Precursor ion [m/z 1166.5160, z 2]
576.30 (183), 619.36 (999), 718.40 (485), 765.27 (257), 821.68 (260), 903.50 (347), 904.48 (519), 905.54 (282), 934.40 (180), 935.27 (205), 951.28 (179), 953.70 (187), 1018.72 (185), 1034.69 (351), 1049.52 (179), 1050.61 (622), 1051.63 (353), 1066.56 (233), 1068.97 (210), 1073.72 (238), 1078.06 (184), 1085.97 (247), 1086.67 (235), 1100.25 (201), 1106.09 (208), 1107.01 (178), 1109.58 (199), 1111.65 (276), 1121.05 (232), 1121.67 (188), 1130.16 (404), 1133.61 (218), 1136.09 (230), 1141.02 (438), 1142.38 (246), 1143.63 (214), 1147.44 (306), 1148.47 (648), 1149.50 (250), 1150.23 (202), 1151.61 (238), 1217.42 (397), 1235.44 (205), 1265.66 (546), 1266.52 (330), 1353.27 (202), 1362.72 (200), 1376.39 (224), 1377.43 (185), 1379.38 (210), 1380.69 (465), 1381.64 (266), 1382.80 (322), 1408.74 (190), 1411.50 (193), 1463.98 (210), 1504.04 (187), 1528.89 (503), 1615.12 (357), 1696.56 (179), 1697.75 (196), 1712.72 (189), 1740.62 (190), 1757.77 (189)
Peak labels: y5 = 619.36; y6 +V = 718.40; y8 +GQ = 903.50; y9 +F = 1050.61; y10 +T = 1151.61; y11 +N = 1265.66; y12 +D = 1380.69; y14(2+) +NF = 821.68; b6 = 576.30; b10 = 1066.56; b16 = 1712.72; y10-H2O = 1133.61; y12-H2O = 1362.72; b9-NH3 = 934.40; b10-NH3 = 1049.52; y9 isotope = 1051.63; y11 isotope = 1266.52; y12 isotope = 1381.64
Peptide: GDFANANNFDNTFGQVSEDLR as its M+1 isotope (favoured, 75%); or GDFANANNFDN(+0.98)TFGQVSEDLR (outside chance, 10%); or none of these (outside chance, 15%)
The extra dalton could be deamidation or an isotope peak.
Protein match: Fibrinogen alpha chain (Fga, P06399); Position in protein: 116-136

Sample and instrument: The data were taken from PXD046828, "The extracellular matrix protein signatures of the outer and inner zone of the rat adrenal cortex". The sample was prepared from Rattus norvegicus. Sample details: strain: Sprague-Dawley; extract: decellularized extracellular matrix; sex: female. Protein digestion was performed with trypsin. Fragmentation by CID; spectra measured on LTQ Orbitrap Velos. Expect fragment mass errors of up to 0.5 m/z.